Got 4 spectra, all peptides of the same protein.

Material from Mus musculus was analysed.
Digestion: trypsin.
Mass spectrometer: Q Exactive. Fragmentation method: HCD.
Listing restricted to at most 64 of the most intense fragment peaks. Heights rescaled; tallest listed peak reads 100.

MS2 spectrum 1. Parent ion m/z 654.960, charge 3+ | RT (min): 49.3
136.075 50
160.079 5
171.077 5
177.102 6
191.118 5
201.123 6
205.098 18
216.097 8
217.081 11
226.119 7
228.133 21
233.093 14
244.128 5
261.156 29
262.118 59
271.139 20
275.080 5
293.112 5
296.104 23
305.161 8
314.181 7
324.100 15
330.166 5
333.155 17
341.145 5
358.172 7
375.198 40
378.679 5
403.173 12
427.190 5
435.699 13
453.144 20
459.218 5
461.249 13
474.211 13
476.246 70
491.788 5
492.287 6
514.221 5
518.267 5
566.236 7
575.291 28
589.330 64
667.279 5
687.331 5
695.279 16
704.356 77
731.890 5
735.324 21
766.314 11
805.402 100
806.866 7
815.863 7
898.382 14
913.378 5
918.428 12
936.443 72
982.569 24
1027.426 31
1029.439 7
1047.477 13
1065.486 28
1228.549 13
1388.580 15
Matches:
1. GGFAK(gg)C(cam)YEMTDLTNNK 0.99
Annotation:
ion	m/z
Y immonium	136.075
internal-GF-CO	177.102
internal-GF	205.098
internal-TN	216.097
internal-TD	217.081
internal-MT	233.093
y2-NH3	244.128
y2	261.156
b3	262.118
internal-YE	293.112
internal-C(cam)Y-CO	296.104
a4	305.161
internal-AK(gg)	314.181
internal-C(cam)Y	324.100
internal-TDL	330.166
b4	333.155
y3-NH3	358.172
y3	375.198
internal-K(gg)C(cam)	403.173
internal-C(cam)YE	453.144
y4-NH3	459.218
internal-FAK(gg)	461.249
internal-AK(gg)C(cam)	474.211
y4	476.246
b8 2+	514.221
internal-K(gg)C(cam)Y	566.236
b5	575.291
y5	589.330
y6-NH3	687.331
internal-K(gg)C(cam)YE	695.279
y6	704.356
b6	735.324
y7	805.402
y12 2+	815.863
b7	898.382
y8-H2O	918.428
y8	936.443
b8	1027.426
y9-H2O	1047.477
y9	1065.486
y10	1228.549
y11	1388.580

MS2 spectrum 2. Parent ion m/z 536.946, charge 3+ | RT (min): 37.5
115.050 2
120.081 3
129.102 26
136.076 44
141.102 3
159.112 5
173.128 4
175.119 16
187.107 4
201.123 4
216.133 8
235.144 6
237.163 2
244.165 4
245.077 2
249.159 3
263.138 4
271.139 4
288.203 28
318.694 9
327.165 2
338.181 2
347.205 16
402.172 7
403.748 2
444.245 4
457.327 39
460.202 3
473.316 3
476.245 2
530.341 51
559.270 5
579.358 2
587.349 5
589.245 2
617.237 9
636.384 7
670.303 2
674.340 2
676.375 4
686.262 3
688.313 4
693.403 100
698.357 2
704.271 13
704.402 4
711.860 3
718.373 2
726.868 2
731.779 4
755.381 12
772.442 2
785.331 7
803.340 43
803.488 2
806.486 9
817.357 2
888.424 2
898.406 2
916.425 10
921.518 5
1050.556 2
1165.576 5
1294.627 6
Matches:
1. VSKEDEDIYK(gg)LR 0.99
Annotation:
ion	m/z
Y immonium	136.076
a2	159.112
y1	175.119
b2	187.107
internal-SK	216.133
internal-ED	245.077
y2	288.203
y4 2+	347.205
b7 2+	402.172
y5 2+	403.748
b4	444.245
internal-SKED	460.202
y3	530.341
b5	559.270
b6-H2O	670.303
y4-NH3	676.375
b6	688.313
y4	693.403
y10 2+	711.860
y11 2+	755.381
b7-H2O	785.331
b7	803.340
y5	806.486
a8	888.424
b8-H2O	898.406
b8	916.425
y6	921.518
y7	1050.556
y8	1165.576
y9	1294.627

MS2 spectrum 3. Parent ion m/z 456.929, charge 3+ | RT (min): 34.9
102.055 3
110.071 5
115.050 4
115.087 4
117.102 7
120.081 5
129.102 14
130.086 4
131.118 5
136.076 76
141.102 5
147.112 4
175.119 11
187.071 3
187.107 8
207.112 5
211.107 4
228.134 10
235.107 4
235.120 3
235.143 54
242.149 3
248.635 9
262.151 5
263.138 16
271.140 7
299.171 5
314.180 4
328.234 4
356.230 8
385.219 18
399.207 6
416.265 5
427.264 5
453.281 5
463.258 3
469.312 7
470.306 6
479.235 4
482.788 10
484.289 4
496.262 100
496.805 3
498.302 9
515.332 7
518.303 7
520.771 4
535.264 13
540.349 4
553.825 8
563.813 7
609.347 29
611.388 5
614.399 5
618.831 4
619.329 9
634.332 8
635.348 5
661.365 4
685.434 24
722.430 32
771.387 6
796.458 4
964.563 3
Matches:
1. VYAAK(gg)IIPHSR 0.99
Annotation:
ion	m/z
H immonium	110.071
Y immonium	136.076
y1	175.119
internal-YA-CO	207.112
internal-YA	235.107
internal-PH	235.120
a2	235.143
y4 2+	248.635
y2	262.151
b2	263.138
internal-AK(gg)	314.180
internal-K(gg)I-CO	328.234
internal-K(gg)I	356.230
internal-AAK(gg)	385.219
y3	399.207
internal-AK(gg)I	427.264
internal-K(gg)II	469.312
y4-NH3	479.235
y7 2+	482.788
y4	496.262
internal-AAK(gg)I	498.302
y8 2+	518.303
internal-AK(gg)II	540.349
y9 2+	553.825
y5	609.347
y6	722.430
y7	964.563

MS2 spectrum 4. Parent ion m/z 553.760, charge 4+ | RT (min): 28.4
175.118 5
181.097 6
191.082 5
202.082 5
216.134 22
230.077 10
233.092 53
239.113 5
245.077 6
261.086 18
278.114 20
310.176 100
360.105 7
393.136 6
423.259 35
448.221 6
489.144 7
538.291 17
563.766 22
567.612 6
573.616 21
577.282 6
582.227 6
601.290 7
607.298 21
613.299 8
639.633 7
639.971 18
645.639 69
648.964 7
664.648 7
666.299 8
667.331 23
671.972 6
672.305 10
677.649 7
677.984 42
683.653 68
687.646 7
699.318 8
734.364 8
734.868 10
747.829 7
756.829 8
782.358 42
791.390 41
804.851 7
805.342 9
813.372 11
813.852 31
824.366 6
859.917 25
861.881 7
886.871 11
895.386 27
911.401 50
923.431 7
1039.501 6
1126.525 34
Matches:
1. YNDTHNK(gg)VSKEDEDIYK 0.99
Annotation:
ion	m/z
internal-ND-CO	202.082
internal-SK	216.134
internal-ND	230.077
internal-TH	239.113
internal-ED	245.077
b2-NH3	261.086
b2	278.114
y2	310.176
internal-DED	360.105
b3	393.136
y3	423.259
internal-EDED	489.144
y4	538.291
y9 2+	563.766
y13 3+	573.616
y14 3+	607.298
y10 2+	613.299
y15 3+	645.639
y5	667.331
y16 3+	683.653
y11 2+	734.364
y11 2+ isotope	734.868
y6	782.358
y12 2+	791.390
y13 2+	859.917
b14-NH3 2+	886.871
b14 2+	895.386
y7	911.401
y8	1039.501
y9	1126.525

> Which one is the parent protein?
Serine/threonine-protein kinase PLK2 (Plk2, P53351).

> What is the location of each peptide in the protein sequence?
GGFAKCYEMTDLTNNK (88-103), VYAAKIIPHSR (104-114), YNDTHNKVSKEDEDIYK (378-394), VSKEDEDIYKLR (385-396).

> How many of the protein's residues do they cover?
Out of 682 residues, 46; that is 7%.